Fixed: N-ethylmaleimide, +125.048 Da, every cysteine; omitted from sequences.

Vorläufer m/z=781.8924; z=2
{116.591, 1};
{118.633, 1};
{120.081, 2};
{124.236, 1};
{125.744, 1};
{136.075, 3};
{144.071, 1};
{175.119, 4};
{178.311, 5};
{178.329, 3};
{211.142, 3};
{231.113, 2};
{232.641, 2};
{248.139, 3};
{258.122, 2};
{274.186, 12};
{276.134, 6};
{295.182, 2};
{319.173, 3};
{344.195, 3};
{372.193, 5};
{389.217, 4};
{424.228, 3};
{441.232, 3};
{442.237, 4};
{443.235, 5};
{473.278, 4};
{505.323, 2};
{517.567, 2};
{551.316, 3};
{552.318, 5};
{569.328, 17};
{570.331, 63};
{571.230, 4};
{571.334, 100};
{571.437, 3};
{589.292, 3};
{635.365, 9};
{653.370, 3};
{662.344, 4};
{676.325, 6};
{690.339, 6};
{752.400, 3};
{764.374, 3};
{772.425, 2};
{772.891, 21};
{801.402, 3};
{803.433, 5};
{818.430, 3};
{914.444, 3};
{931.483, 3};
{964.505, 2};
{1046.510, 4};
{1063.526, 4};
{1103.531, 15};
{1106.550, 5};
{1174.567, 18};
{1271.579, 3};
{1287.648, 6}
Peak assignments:
m/z 175.119: y1+ +R
m/z 274.186: y2+ +V
m/z 589.292: y5+ +EAD
m/z 690.339: y6+ +T
m/z 931.483: y8+ +QL
m/z 1046.510: y9+ +D
m/z 1287.648: y12+ +IAG
m/z 276.134: b2+ +QF
m/z 389.217: b3+ +I
m/z 1103.531: b10+
m/z 1174.567: b11+ +A
m/z 442.237: y4-H2O+
m/z 258.122: b2-H2O+
m/z 372.193: b3-NH3+
m/z 1271.579: b12-H2O+
m/z 248.139: a2+
m/z 772.891: parent-H2O++
m/z 120.081: imm(F)
Candidate: QFIAGDQLTEADVR [very high, 99%]
PTMs: none
Calculated mass: 1561.7736 Da
Mass error: -2.2 ppm
Explained intensity: 29%
Bonds covered: 10 of 13
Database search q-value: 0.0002
Neutral mass: 1561.770 Da
Order not shown by the fragments: Q1-F2, A4-G5, Q7-L8

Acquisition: Organisms in this study: Yarrowia lipolytica and Rhodotorula toruloides. Sample details: strain: IFO0880; material: cells; method: label-free data-dependent acquisition, Orbitrap Fusion Lumos. Proteolytic enzyme: trypsin. The data were collected using HCD fragmentation.